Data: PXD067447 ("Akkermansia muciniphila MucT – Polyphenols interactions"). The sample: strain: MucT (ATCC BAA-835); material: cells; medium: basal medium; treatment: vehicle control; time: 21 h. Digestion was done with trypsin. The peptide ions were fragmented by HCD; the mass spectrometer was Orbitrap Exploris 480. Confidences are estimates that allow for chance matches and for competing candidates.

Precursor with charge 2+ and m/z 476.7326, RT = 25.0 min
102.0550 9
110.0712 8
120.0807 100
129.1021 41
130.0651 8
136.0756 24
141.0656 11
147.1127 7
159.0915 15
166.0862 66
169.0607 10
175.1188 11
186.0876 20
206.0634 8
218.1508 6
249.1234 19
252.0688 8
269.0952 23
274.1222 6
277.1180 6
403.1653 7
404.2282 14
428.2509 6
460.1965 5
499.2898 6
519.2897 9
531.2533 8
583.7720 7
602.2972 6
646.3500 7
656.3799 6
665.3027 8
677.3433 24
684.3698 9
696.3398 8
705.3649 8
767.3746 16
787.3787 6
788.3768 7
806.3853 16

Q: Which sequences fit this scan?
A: ANAKEGLCF
Probability: 99%

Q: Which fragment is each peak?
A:
| m/z | ion |
|---|---|
| 166.0862 | y1 +F |
| 269.0952 | y2 +C |
| 696.3398 | y6 |
| 767.3746 | y7 +A |
| 186.0876 | b2 +AN |
| 684.3698 | b7 |
| 787.3787 | b8 +C |
| 169.0607 | b2-17 |
| 249.1234 | b5-17^2 |
| 274.1222 | internal GLC |
| 403.1653 | internal EGLC |
| 428.2509 | internal KEGL |
| 102.0550 | immonium E |
| 120.0807 | immonium F |

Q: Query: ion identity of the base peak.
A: mz=120.0807; ion=immonium F; description=the immonium ion of phenylalanine